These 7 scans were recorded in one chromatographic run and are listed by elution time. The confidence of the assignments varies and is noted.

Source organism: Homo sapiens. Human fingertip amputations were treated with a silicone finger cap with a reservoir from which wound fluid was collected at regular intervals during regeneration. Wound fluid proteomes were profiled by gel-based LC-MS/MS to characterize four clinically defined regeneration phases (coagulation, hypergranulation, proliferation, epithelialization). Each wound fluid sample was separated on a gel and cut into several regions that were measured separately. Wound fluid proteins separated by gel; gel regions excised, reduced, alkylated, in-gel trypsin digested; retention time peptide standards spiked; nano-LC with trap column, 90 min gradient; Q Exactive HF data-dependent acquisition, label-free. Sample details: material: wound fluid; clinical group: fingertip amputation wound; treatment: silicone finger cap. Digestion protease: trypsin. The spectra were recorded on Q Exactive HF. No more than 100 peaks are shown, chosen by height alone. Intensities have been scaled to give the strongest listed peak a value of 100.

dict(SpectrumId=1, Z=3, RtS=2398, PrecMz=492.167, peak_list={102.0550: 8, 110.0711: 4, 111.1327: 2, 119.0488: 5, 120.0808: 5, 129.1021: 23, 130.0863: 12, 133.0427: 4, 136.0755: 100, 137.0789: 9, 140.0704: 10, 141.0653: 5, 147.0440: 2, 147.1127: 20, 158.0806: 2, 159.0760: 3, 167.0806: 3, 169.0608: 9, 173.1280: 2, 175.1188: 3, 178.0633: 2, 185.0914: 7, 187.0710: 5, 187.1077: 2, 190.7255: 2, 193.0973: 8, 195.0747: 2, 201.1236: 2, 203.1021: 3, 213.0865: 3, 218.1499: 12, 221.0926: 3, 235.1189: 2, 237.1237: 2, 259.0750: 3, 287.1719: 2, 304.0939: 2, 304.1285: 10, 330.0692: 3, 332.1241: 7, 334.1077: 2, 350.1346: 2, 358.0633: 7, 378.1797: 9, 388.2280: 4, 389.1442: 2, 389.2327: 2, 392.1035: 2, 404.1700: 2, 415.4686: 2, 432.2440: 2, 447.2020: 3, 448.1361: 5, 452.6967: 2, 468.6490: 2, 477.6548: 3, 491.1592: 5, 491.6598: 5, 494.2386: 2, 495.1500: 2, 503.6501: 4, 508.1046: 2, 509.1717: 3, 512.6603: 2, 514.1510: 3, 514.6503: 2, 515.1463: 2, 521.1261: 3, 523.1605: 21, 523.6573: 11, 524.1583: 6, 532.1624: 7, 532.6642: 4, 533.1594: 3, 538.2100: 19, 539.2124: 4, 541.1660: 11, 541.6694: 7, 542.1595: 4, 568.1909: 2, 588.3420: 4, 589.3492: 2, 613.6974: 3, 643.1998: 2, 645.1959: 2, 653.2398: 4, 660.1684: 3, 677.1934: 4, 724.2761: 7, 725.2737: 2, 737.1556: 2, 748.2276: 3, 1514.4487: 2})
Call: ETYGEM[Oxidation]ADC[Carbamidomethyl]C[Carbamidomethyl]AK + an aluminium ion in place of three protons (+23.958 Da) (site open)
Certainty: 90%
From protein: Albumin (ALB, P02768)
Species: Homo sapiens
Identified fragments: 102.06 = a1, 129.10 = y1-H2O, 130.09 = y1-NH3, 133.04 = Imm-C(cam), 136.08 = Imm-Y, 137.08 = Imm-Y isotope, 147.11 = y1, 159.08 = internal-GE-CO, 169.06 = internal-GE-H2O, 187.07 = internal-GE, 193.10 = internal-YG-CO, 201.12 = y2-NH3, 203.10 = a2, 213.09 = b2-H2O, 218.15 = y2, 221.09 = internal-YG, 332.12 = internal-YGE-H2O, 334.11 = internal-GEM[Oxidation], 350.13 = internal-YGE, 358.06 = internal-M[Oxidation]AD[Cation:Al], 378.18 = y3, 392.10 = internal-C[Carbamidomethyl]C[Carbamidomethyl]A, 415.47 = y10^3+, 448.14 = y7^2+, 503.65 = y8-H2O^2+, 509.17 = y9-CH4SO^2+, 512.66 = y8^2+, 532.16 = y9-H2O^2+, 532.66 = y9-H2O^2+ isotope, 538.21 = y4, 539.21 = y4 isotope, 541.17 = y9^2+, 541.67 = y9^2+ isotope, 613.70 = y10-H2O^2+, 660.17 = y5-NH3, 677.19 = y5, 748.23 = y6

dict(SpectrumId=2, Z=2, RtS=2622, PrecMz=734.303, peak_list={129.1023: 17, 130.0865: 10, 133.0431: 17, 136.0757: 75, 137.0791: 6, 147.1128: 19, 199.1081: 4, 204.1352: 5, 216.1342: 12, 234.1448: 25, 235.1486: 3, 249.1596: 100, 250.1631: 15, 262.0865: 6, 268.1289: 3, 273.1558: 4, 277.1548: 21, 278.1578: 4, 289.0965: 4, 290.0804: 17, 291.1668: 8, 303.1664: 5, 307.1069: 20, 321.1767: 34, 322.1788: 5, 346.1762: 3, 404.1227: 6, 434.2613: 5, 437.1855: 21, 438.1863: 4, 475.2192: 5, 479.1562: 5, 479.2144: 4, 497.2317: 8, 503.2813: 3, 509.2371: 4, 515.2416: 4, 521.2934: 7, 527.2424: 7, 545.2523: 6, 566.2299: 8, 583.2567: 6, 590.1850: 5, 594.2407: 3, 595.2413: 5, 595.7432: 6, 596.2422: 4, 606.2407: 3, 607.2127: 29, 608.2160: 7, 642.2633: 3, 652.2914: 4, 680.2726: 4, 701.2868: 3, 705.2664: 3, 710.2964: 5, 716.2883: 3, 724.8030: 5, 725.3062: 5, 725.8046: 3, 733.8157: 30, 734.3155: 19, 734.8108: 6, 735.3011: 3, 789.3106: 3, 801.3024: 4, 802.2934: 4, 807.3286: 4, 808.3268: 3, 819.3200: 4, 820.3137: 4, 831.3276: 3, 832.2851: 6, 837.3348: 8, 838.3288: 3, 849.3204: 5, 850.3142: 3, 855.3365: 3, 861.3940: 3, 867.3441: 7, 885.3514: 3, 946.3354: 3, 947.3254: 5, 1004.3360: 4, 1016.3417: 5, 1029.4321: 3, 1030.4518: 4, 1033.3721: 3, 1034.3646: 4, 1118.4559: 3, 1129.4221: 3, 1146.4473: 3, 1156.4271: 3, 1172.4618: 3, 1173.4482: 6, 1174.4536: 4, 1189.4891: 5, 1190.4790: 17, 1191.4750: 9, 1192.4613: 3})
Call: YIC[Carbamidomethyl]ENQDSISSK and an aluminium ion in place of three protons (+23.958 Da), position not fixed by the fragments
Certainty: 90%
From protein: Albumin (ALB, P02768)
Species: Homo sapiens
Identified fragments: 129.10 = y1-H2O, 130.09 = y1-NH3, 133.04 = Imm-C(cam), 136.08 = Imm-Y, 137.08 = Imm-Y isotope, 147.11 = y1, 216.13 = y2-H2O, 234.14 = y2, 235.15 = y2 isotope, 249.16 = a2, 250.16 = a2 isotope, 277.15 = b2, 278.16 = b2 isotope, 303.17 = y3-H2O, 321.18 = y3, 322.18 = y3 isotope, 434.26 = y4, 437.19 = b3, 438.19 = b3 isotope, 503.28 = y5-H2O, 521.29 = y5, 590.19 = b4, 832.29 = b6, 861.39 = y8-NH3, 1016.34 = b8-H2O, 1129.42 = b9-H2O, 1173.45 = y10-H2O, 1174.45 = y10-H2O isotope

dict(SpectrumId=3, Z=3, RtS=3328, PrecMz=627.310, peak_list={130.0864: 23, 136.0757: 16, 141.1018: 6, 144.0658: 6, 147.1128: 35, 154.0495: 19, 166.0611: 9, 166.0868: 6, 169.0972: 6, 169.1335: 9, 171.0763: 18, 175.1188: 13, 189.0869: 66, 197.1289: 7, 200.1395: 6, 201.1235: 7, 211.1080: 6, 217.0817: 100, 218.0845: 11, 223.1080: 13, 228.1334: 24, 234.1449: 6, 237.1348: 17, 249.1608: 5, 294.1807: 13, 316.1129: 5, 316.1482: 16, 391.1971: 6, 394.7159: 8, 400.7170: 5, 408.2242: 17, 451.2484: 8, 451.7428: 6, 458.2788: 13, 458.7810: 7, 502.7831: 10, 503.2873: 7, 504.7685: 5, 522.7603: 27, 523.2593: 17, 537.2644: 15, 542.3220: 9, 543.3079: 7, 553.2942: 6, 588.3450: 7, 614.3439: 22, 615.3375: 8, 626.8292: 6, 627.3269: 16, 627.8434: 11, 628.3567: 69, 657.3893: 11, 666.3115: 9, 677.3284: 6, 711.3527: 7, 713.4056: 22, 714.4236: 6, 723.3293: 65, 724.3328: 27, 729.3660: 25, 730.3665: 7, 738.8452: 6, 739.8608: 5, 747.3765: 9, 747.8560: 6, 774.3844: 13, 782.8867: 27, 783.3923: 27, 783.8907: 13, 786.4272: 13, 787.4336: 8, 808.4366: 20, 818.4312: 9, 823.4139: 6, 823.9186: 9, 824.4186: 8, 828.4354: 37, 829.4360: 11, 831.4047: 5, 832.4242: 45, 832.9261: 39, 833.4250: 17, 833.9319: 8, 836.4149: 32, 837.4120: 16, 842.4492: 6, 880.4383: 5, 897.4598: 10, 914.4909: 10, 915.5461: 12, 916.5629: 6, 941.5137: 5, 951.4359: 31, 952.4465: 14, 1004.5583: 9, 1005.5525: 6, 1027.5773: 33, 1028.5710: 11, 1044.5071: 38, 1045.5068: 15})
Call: SEVGLVGGMVDAIAEAM[Oxidation]SK
Certainty: 30%
Next best: something else (confidence 70%)
Identified fragments: 130.09 = y1-NH3, 147.11 = y1, 189.09 = a2, 217.08 = b2, 218.08 = b2 isotope, 234.14 = y2, 316.15 = b3, 747.38 = y7-H2O, 774.38 = y16-NH3^2+, 782.89 = y16^2+, 783.39 = y16^2+ isotope, 783.89 = y16^2+ 2nd isotope, 823.41 = y17-H2O^2+, 823.92 = y17-NH3^2+, 824.42 = y17-NH3^2+ isotope, 832.42 = y17^2+, 832.93 = y17^2+ isotope, 833.43 = y17^2+ 2nd isotope, 833.93 = y17^2+ 3rd isotope, 836.41 = y8, 837.41 = y8 isotope, 951.44 = y9, 952.45 = y9 isotope, 1044.51 = b11, 1045.51 = b11 isotope

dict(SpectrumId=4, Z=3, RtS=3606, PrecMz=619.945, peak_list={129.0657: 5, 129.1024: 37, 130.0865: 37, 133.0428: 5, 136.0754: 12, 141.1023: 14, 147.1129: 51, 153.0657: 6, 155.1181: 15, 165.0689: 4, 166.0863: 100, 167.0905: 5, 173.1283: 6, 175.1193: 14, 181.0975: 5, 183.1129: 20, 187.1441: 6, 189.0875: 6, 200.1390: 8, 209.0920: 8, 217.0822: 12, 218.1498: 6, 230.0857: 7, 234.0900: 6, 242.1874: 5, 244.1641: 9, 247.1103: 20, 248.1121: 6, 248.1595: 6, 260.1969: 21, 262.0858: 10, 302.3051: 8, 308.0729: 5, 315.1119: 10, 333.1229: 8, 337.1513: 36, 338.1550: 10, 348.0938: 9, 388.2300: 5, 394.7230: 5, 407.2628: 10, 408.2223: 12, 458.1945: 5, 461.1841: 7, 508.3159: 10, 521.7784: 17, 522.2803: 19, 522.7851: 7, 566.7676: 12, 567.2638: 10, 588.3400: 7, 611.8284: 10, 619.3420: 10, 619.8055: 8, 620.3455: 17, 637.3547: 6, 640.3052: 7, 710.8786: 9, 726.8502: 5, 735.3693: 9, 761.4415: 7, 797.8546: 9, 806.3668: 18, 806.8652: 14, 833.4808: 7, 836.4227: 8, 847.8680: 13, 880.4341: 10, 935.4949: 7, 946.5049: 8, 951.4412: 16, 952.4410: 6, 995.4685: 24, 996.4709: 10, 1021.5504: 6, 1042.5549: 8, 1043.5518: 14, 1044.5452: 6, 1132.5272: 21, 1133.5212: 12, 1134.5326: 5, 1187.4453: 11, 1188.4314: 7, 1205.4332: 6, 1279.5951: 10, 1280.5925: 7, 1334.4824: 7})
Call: VM[Oxidation]C[Carbamidomethyl]TAFHDNEETFLK
Certainty: 99%
Monoisotopic mass: 1856.8073 Da
Bond coverage: 10 of 14
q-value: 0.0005
From protein: Albumin (ALB, P02768)
Species: Homo sapiens
Identified fragments: 129.10 = y1-H2O, 130.09 = y1-NH3, 133.04 = Imm-C(cam), 147.11 = y1, 183.11 = b2-CH4SO, 242.19 = y2-H2O, 247.11 = b2, 248.11 = b2 isotope, 260.20 = y2, 315.11 = internal-C[Carbamidomethyl]TA-H2O, 333.12 = internal-C[Carbamidomethyl]TA, 407.26 = y3, 508.32 = y4, 566.77 = y9^2+, 567.26 = y9^2+ isotope, 637.35 = y5, 640.31 = y10^2+, 797.85 = y13-NH3^2+, 806.37 = y13^2+, 806.87 = y13^2+ isotope, 880.43 = y7, 995.47 = y8, 996.47 = y8 isotope, 1132.53 = y9, 1133.52 = y9 isotope, 1134.53 = y9 2nd isotope, 1279.60 = y10, 1280.59 = y10 isotope

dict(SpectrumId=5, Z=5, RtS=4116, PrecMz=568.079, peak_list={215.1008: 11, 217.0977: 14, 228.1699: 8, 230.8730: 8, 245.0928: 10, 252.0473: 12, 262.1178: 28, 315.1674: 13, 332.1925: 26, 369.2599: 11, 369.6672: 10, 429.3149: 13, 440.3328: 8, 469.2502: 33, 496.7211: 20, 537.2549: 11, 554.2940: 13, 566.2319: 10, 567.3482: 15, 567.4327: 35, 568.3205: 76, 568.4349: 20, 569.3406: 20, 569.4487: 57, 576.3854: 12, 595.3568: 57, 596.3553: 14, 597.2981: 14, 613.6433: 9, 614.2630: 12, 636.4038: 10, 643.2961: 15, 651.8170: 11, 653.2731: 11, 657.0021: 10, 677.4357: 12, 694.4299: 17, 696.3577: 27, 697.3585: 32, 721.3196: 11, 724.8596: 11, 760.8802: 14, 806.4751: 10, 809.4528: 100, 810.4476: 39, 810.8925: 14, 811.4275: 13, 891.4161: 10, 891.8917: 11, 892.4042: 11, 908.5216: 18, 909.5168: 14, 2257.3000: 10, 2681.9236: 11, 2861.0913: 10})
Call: unknown

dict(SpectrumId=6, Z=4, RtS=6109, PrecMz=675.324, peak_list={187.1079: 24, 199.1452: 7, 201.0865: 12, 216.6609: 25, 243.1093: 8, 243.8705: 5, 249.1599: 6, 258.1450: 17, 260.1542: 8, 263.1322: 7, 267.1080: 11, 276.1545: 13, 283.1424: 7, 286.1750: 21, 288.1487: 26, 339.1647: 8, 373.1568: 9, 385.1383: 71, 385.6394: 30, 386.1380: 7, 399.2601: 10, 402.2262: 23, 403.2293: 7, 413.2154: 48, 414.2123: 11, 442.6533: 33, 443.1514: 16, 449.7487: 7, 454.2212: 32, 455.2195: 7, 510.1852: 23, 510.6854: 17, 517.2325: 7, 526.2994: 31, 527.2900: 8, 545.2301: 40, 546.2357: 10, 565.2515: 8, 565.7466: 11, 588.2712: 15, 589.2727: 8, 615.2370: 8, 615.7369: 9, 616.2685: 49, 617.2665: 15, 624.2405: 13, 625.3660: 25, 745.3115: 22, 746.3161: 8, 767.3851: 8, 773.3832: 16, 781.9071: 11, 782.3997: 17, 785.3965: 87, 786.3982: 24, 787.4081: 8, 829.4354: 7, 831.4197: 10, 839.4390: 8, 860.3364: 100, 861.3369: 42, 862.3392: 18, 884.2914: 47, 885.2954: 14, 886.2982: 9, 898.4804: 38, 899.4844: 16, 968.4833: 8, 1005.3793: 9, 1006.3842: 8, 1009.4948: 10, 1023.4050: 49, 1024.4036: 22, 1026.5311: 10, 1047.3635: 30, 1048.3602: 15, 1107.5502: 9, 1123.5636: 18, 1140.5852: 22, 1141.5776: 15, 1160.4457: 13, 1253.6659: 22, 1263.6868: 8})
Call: RMPC[Carbamidomethyl]AEDYLSVVLNQLC[Carbamidomethyl]VLHEK with an aluminium ion in place of three protons (+23.958 Da); the site is not settled
Certainty: 90%
From protein: Albumin (ALB, P02768)
Species: Homo sapiens
Identified fragments: 187.11 = internal-SV, 199.15 = internal-VV, 201.09 = internal-AE, 243.11 = internal-NQ, 258.15 = y2-H2O, 260.15 = a2, 267.11 = internal-HE, 276.15 = y2, 286.18 = internal-SVV, 288.15 = b2, 373.16 = b6^2+, 399.26 = internal-LSVV, 413.22 = y3, 442.65 = b7^2+, 443.15 = b7^2+ isotope, 449.75 = y7^2+, 526.30 = y4, 545.23 = b4, 546.24 = b4 isotope, 588.27 = a5, 589.27 = a5 isotope, 615.24 = b10-H2O^2+, 615.74 = b10-NH3^2+, 616.27 = b5, 617.27 = b5 isotope, 624.24 = b10^2+, 625.37 = y5, 745.31 = b6, 746.32 = b6 isotope, 767.39 = y6-H2O, 785.40 = y6, 786.40 = y6 isotope, 787.41 = y6 2nd isotope, 884.29 = b7, 885.30 = b7 isotope, 886.30 = b7 2nd isotope, 898.48 = y7, 899.48 = y7 isotope, 968.48 = y16-H2O^2+, 1026.53 = y8, 1047.36 = b8, 1048.36 = b8 isotope, 1123.56 = y9-NH3, 1140.59 = y9, 1160.45 = b9, 1253.67 = y10

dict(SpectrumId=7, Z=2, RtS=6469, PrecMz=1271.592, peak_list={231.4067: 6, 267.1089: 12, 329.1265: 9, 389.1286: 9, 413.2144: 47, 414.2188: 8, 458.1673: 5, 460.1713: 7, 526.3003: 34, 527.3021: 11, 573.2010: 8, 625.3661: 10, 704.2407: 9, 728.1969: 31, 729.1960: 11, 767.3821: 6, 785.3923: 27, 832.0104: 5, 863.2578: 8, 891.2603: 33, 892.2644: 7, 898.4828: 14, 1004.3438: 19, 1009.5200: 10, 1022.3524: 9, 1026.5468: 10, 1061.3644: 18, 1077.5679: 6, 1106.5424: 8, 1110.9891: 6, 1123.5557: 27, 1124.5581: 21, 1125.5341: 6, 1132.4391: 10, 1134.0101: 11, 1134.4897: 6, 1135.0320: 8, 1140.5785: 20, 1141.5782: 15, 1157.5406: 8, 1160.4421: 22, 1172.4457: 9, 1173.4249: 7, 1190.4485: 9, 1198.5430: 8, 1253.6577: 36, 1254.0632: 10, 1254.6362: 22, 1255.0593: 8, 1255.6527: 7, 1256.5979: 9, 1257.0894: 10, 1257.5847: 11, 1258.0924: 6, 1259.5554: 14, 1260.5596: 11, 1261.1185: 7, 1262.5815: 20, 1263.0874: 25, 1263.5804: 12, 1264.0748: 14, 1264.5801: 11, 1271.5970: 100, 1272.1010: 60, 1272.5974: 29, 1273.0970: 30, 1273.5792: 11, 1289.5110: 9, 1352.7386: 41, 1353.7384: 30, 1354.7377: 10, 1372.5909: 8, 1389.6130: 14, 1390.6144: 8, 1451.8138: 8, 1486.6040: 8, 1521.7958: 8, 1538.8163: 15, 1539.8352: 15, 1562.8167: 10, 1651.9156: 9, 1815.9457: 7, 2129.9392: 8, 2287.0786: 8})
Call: MPC[Carbamidomethyl]AEDYLSVVLNQLC[Carbamidomethyl]VLHEK with an aluminium ion in place of three protons (+23.958 Da); the site is not settled
Certainty: 90%
From protein: Albumin (ALB, P02768)
Species: Homo sapiens
Identified fragments: 267.11 = internal-HE, 329.13 = internal-PC[Carbamidomethyl]A, 389.13 = b3, 413.21 = y3, 414.22 = y3 isotope, 460.17 = b4, 526.30 = y4, 527.30 = y4 isotope, 625.37 = y5, 728.20 = b6, 729.20 = b6 isotope, 767.38 = y6-H2O, 785.39 = y6, 891.26 = b7, 892.26 = b7 isotope, 898.48 = y7, 1004.34 = b8, 1009.52 = y8-NH3, 1026.55 = y8, 1123.56 = y9-NH3, 1124.56 = y9-NH3 isotope, 1134.01 = b19^2+, 1140.58 = y9, 1141.58 = y9 isotope, 1157.54 = y19^2+, 1172.45 = b10-H2O, 1190.45 = b10, 1198.54 = b20^2+, 1253.66 = y10, 1262.58 = p-H2O^2+, 1263.09 = p-H2O^2+ isotope, 1263.58 = p-H2O^2+ 2nd isotope, 1264.07 = p-H2O^2+ 3rd isotope, 1271.60 = p^2+, 1272.10 = p^2+ isotope, 1272.60 = p^2+ 2nd isotope, 1273.10 = p^2+ 3rd isotope, 1289.51 = b11, 1352.74 = y11, 1353.74 = y11 isotope, 1354.74 = y11 2nd isotope, 1451.81 = y12, 1521.80 = y13-NH3, 1538.82 = y13, 1651.92 = y14, 2129.94 = b18